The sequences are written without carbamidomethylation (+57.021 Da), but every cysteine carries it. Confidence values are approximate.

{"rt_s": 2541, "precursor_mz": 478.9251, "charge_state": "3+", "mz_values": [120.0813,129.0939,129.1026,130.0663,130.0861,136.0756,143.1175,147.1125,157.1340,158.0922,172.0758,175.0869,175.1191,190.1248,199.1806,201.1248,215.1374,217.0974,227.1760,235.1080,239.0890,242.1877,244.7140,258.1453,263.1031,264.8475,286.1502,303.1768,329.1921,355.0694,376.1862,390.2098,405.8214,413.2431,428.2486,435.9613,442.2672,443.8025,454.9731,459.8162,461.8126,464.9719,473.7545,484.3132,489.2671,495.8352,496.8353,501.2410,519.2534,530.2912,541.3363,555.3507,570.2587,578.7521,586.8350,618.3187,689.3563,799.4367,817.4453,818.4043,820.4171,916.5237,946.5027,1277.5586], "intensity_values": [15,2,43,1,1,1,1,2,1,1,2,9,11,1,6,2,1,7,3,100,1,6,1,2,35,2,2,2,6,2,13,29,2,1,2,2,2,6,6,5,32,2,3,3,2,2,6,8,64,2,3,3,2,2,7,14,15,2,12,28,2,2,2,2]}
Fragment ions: 175.1191 y1, 303.1768 y2, 390.2098 y3, 519.2534 y4, 618.3187 y5, 689.3563 y6, 818.4043 y7, 946.5027 y8, 473.7545 y8^2, 530.2912 y9^2, 586.8350 y10^2, 263.1031 b2, 376.1862 b3, 489.2671 b4, 817.4453 b7, 916.5237 b8, 158.0922 y1-NH3, 286.1502 y2-NH3, 501.2410 y4-H2O, 799.4367 b7-H2O, 235.1080 a2, 199.1806 int. LL-CO, 227.1760 int. LL, 242.1877 int. LK, 258.1453 int. KE, 428.2486 int. KEAV, 442.2672 int. LKEA, 484.3132 int. LLKE, 120.0813 Imm-F
Sequence: DFLLKEAVESQR (0.99)
Modifications: none | Molecular formula: C63H103N17O21 | Precursor error: +1.4 ppm | Backbone bonds with an ion: 10 of 11 | Protein: Alpha-taxilin (TXLNA, P40222) | Residues: 360-371 | Protein's organism: Homo sapiens | Precursor neutral mass: 1433.753 Da | Order not shown by the fragments: D1-F2

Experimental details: Sampled organism(s): Homo sapiens. Digestion enzyme: trypsin. MS2 fragmentation method: HCD.